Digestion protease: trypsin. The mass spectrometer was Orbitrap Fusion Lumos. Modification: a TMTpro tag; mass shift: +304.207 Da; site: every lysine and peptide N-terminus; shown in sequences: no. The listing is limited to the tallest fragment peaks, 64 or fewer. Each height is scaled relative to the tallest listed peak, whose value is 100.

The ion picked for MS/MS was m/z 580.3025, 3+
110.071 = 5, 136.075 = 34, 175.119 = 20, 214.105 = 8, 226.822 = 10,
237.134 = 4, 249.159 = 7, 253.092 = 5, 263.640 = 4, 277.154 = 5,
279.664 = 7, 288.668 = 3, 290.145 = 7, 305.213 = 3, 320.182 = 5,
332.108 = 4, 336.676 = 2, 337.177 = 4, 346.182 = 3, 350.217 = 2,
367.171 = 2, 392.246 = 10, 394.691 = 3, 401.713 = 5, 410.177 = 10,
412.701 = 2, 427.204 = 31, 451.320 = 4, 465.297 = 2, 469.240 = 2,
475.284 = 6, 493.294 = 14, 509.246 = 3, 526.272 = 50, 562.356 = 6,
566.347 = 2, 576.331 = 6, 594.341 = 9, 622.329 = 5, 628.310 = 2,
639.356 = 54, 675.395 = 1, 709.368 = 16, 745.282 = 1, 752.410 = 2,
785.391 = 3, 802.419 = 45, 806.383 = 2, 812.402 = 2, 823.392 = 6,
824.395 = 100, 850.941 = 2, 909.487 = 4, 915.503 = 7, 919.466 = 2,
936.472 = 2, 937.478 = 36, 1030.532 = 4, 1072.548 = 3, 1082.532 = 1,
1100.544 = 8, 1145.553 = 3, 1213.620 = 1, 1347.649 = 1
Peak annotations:
y1 +R	175.119
y2 +D	290.145
y3 +H	427.204
y3(2+)	214.105
y4 +V	526.272
y4(2+)	263.640
y5 +L	639.356
y5(2+)	320.182
y6 +Y	802.419
y6(2+)	401.713
y7 +L	915.503
y8 +D	1030.532
y9 +D	1145.553
y11 +TT	1347.649
b1 +S	392.246
b2 +T	493.294
b3 +T	594.341
b4 +D	709.368
b5 +D	824.395
b6 +L	937.478
b7 +Y	1100.544
b8 +L	1213.620
y3-17	410.177
y4-17	509.246
y5-17	622.329
y6-17	785.391
b2-18	475.284
b3-18	576.331
b5-18	806.383
b6-18	919.466
b7-18	1082.532
a2	465.297
a3	566.347
a6	909.487
a7	1072.548
int VH	237.134
int LY-28	249.159
int HD	253.092
int LY	277.154
int TDD	332.108
int LVH	350.217
imm H	110.071
imm Y	136.075
intact tag	305.213
Proposed sequence: STTDDLYLVHDR
Chance of being right: 99%
Not ruled out: none found
Modified residues: only the fixed ones
Monoisotopic mass: 1737.8858 Da
Intensity explained: 89%
Cleavages seen: 11 of 11
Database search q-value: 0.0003
Order not shown by the fragments: none